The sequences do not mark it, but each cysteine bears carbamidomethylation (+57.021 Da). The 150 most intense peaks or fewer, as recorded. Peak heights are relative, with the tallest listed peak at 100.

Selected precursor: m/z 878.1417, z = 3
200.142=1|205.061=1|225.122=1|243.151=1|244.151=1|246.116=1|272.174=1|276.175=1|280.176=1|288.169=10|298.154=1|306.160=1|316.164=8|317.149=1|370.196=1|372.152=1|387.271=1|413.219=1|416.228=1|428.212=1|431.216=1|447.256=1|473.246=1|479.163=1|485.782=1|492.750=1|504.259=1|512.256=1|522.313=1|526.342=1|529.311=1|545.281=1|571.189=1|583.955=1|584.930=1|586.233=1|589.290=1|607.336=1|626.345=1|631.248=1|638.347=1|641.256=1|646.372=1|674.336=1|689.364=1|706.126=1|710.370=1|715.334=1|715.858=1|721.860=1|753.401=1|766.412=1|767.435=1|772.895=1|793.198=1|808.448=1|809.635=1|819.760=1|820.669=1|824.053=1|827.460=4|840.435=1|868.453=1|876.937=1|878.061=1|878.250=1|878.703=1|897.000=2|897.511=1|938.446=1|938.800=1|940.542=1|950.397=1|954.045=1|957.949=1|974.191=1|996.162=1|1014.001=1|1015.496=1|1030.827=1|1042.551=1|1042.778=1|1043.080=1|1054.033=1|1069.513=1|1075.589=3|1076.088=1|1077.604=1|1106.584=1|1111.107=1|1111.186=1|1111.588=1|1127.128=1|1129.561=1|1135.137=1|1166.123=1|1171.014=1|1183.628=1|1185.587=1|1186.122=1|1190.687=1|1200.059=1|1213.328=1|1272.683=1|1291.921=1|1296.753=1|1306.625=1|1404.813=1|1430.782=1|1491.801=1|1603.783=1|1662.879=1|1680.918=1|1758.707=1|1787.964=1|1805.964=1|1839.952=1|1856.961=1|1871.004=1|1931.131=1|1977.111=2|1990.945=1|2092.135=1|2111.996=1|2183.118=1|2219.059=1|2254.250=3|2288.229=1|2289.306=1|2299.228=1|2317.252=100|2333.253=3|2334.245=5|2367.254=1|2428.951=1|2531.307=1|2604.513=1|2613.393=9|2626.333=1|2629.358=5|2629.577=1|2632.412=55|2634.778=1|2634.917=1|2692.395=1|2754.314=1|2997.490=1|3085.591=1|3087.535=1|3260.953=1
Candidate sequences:
1) W(+15.99)LPAGDALLQM(+15.99)ITIHLPSPVTAQK, probability 0.40
Fragment assignments: y4 = 447.256, y8 = 827.460, y9 = 940.542, y10 = 1077.604, y11 = 1190.687, y12(2+) = 646.372, y13 = 1404.813, y16(2+) = 897.000, y18 = 1977.111, y19 = 2092.135, y22 = 2317.252, b2 = 316.164, b3 = 413.219, b16 = 1805.964, y6-NH3 = 626.345, y15-NH3 = 1662.879, y22-H2O = 2299.228, b2-H2O = 298.154, a2 = 288.169, precursor = 2632.412

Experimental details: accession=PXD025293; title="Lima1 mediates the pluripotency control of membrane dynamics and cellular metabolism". The sample derives from Mus musculus. Conditions of this sample: treatment: proximity-dependent biotinylation of Lima1 interactors; extract: anti-biotin antibody enrichment of biotinylated peptides. Proteins were proteolysed with trypsin. Acquisition instrument: timsTOF Pro. Fragment peaks have been charge-reduced to 1+ wherever their charge could be determined.